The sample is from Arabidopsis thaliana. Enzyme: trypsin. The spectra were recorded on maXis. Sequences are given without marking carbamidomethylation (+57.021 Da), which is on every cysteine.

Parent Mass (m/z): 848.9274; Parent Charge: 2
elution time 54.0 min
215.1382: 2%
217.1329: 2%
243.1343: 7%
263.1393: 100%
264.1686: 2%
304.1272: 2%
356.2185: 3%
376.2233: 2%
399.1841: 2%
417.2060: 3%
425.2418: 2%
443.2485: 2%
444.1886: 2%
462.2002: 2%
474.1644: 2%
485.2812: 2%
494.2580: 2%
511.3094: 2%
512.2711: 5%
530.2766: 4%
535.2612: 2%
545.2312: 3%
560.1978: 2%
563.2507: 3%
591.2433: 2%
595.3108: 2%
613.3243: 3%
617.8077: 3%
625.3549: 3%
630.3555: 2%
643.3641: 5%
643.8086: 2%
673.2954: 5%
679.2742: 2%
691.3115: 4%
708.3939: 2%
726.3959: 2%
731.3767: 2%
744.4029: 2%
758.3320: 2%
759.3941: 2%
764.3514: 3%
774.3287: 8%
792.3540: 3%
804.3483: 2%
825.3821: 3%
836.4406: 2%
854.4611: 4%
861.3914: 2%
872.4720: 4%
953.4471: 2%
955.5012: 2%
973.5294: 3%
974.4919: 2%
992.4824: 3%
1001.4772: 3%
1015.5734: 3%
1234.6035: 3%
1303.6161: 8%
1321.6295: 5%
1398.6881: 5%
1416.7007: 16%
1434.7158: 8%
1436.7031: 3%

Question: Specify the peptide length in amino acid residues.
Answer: 15 amino acid residues.

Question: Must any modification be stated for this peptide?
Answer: Yes, it has oxidation on M11.

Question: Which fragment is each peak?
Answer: y2+ +PF 263.1393, y3+ +L 376.2233, y7+ 825.3821, y8+ +Q 953.4471, b2+ +IE 243.1343, b3+ +L 356.2185, b4+ +S 443.2485, b5+ +S 530.2766, b6+ +L 643.3641, b8+ +TQ 872.4720, b9+ +T 973.5294, b11+ +NM(ox) 1234.6035, b12+ +S 1321.6295, b13+ +L 1434.7158, y13-H2O+ 1436.7031, b4-H2O+ 425.2418, b5-H2O+ 512.2711, b6-H2O+ 625.3549, b7-H2O+ 726.3959, b8-H2O+ 854.4611, b9-H2O+ 955.5012, b12-H2O+ 1303.6161, b13-H2O+ 1416.7007, a2+ 215.1382, int(NM(ox)SL) 462.2002

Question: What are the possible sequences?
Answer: IELSSLTQTNM(ox)SLPF
Confidence: 99%
Lower-ranked matches: nothing close

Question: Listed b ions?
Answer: b2, b3, b4, b5, b6, b8, b9, b11, b12 and b13.

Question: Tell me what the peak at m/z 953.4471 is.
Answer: At m/z 953.4471: y8+, corresponding to the last 8 residues (QTNMSLPF), charge 1+.